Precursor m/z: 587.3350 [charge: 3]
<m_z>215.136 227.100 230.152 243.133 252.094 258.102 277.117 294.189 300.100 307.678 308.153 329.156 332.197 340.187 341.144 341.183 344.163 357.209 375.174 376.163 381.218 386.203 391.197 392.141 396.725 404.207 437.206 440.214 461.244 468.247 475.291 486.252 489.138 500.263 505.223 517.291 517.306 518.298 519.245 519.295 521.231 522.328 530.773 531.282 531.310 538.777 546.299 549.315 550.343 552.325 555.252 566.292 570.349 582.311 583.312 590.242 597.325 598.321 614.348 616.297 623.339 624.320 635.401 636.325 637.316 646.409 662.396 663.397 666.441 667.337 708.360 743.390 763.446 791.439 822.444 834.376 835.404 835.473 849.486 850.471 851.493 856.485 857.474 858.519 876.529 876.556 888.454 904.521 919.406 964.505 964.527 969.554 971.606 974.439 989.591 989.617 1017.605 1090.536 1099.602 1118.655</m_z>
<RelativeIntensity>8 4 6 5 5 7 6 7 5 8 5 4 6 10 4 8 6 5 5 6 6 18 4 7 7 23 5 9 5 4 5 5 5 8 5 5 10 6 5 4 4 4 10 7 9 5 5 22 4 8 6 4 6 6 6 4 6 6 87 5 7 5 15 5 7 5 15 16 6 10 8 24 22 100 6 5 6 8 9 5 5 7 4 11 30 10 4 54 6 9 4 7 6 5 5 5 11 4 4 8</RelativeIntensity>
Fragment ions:
404.207: y3 +EQK
517.291: y4 +I
614.348: y5 +P
307.678: y5^2+
743.390: y6 +E
969.554: y8 +LL
549.315: b5
662.396: b6 +L
791.439: b7 +E
904.521: b8 +L
1017.605: b9 +L
386.203: y3-H2O
597.325: y5-NH3
461.244: b4-NH3
763.446: a7
876.529: a8
215.136: internal LE-CO
227.100: internal EP
243.133: internal LE
340.187: internal LEP
Ranked matches:
1. (-18.01)-EIRPALELLEPIEQK | 60%
2. something unlisted | 40%

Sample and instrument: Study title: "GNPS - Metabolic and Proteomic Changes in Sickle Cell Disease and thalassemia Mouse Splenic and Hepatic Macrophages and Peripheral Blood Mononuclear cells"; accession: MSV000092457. The sample derives from Mus musculus. Experimental condition: material: spleen macrophages; health: beta-thalassemia; genotype: Hbbth3/+ (heterozygous beta1/beta2 globin deletion). enzyme=trypsin. MS/MS acquired on timsTOF Pro 2.